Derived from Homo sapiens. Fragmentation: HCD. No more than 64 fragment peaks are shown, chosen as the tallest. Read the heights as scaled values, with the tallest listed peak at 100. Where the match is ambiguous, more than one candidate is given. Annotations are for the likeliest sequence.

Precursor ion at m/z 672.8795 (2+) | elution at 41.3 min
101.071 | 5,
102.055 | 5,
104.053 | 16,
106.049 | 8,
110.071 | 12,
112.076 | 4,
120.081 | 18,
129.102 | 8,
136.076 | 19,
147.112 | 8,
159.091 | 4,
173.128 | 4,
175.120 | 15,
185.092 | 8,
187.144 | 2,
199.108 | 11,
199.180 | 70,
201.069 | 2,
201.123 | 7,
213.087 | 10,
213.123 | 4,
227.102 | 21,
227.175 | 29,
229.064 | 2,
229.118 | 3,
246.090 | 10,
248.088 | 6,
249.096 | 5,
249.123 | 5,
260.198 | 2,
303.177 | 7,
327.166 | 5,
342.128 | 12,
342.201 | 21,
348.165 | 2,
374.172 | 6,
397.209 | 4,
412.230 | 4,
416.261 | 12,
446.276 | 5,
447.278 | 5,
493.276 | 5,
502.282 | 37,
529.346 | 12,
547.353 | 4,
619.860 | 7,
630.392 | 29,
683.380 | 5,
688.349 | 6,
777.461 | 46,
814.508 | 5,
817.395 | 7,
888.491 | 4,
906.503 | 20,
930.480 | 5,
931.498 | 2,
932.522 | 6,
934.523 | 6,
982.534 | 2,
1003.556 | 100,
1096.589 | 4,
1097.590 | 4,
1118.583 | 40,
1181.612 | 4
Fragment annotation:
175.120 y1
303.177 y2
416.261 y3
529.346 y4
630.392 y5
777.461 y6
906.503 y7
1003.556 y8
502.282 y8(2+)
1118.583 y9
227.175 b2
342.201 b3
888.491 y7-H2O
493.276 y8-H2O(2+)
199.180 a2
185.092 int(DP-CO)
199.108 int(PE-CO)
201.123 int(LD-CO)
213.087 int(DP)
227.102 int(PE)
229.118 int(LD)
249.123 int(FT)
342.128 int(DPE)
374.172 int(PEF)
101.071 Q immonium
102.055 E immonium
120.081 F immonium
Leading candidate: LLDPEFTLLQR
Assignment confidence: high
Elemental formula: C62H101N15O18
Protein's organism: Homo sapiens
Precursor neutral mass: 1343.744 Da